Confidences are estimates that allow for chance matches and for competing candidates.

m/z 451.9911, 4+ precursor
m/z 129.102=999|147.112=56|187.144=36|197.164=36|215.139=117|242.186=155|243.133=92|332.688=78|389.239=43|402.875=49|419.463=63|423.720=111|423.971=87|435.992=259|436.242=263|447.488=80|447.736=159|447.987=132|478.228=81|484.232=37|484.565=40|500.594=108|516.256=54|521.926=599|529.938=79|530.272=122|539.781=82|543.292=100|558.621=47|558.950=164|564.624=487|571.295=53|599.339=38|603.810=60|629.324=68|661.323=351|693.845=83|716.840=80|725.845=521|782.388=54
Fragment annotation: y1-H2O = 129.10, y12³⁺ = 521.93, y11²⁺ = 725.85, y13³⁺ = 564.62, y10²⁺ = 661.32, prec-CH4SO⁴⁺ isotope = 436.24, prec-CH4SO⁴⁺ = 435.99, prec-NH3⁴⁺ = 447.74, b2 = 242.19, prec-NH3⁴⁺ isotope = 447.99, int. IE-CO = 215.14, y13⁴⁺ = 423.72, int. IE = 243.13, y13⁴⁺ isotope = 423.97, y11-CH4SO²⁺ = 693.85, y8²⁺ = 539.78, prec-H2O⁴⁺ = 447.49, y11-H2O²⁺ = 716.84, y5²⁺ = 332.69, y10-CH4SO²⁺ = 629.32, y9²⁺ = 603.81, y1 = 147.11, y12²⁺ = 782.39, b9²⁺ = 571.30, y9³⁺ = 402.88, y3 = 389.24, y11³⁺ isotope = 484.57, b5 = 599.34, y11³⁺ = 484.23
Proposed sequence: LKIEDQEREM(ox)KLEK
Estimated confidence: very strong, 99%
Modifications: oxidation on M10 | Elemental formula: C76H133N21O27S | Monoisotopic mass: 1803.9400 Da | Error: -2.6 ppm | Intensity explained: 85% | Bond coverage: 9 of 13 | From protein: Kinesin heavy chain isoform 5C (KIF5C, O60282) | Protein positions: 756-769 | Taxon: Homo sapiens | Residues the ladder does not order: E7-E9, M10-K11, L12-E13

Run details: The sample analysed here came from Homo sapiens. Protein digestion was performed with trypsin. Tandem mass spectra were obtained by HCD.